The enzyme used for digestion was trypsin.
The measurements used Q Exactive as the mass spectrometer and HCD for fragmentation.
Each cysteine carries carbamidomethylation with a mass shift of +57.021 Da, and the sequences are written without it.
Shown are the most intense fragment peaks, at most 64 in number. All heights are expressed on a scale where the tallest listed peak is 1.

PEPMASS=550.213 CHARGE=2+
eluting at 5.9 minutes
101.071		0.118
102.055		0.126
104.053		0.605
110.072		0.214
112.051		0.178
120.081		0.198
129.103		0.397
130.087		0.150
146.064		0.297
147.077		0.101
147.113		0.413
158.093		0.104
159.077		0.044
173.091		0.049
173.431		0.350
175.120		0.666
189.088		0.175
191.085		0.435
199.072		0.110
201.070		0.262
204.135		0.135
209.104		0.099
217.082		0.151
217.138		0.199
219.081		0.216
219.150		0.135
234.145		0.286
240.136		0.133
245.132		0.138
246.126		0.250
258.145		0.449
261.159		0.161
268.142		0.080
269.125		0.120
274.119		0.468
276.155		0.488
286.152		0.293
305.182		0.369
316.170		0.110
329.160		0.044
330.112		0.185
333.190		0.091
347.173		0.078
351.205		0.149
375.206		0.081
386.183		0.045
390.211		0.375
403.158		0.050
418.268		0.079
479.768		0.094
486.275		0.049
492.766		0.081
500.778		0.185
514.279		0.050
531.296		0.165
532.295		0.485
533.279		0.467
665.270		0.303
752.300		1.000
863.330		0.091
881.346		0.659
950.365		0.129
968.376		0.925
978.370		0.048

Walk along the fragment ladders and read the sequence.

Precursor (2+) at m/z 550.213: neutral mass 1098.411 Da.

y ladder as read from the C-terminus, with water plus a proton (19.018) as the base:
y1 175.120: +156.102 = R
y3 333.190: +158.070 = tentatively A + S, or G + T, order unknown
y4 390.211: +57.021 = G
y6 665.270: +275.059 = tentatively C(+57.02) + D, order unknown
y7 752.300: +87.030 = S
y8 881.346: +129.046 = E
y9 968.376: +87.030 = S
Step from the final y ion to the whole peptide (MH+): 131.04 = M

These singly charged ions give only part of the sequence: MSES{275.059}G{158.070}R.

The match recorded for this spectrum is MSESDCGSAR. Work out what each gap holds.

DC(cam) accounts for the 275.059 gap (calc. 275.058).
SA accounts for the 158.070 gap (calc. 158.069).
Calculated mass 1098.407 Da; observed 1098.411 Da.

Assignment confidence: very high
Marked peaks:
| m/z | ion |
|---|---|
| 102.055 | imm E |
| 104.053 | imm M |
| 158.093 | y1-17 |
| 175.120 | y1 |
| 191.085 | a2 |
| 201.070 | b2-18 |
| 219.081 | b2 |
| 330.112 | b3-18 |
| 333.190 | y3 |
| 390.211 | y4 |
| 665.270 | y6 |
| 752.300 | y7 |
| 863.330 | y8-18 |
| 881.346 | y8 |
| 950.365 | y9-18 |
| 968.376 | y9 |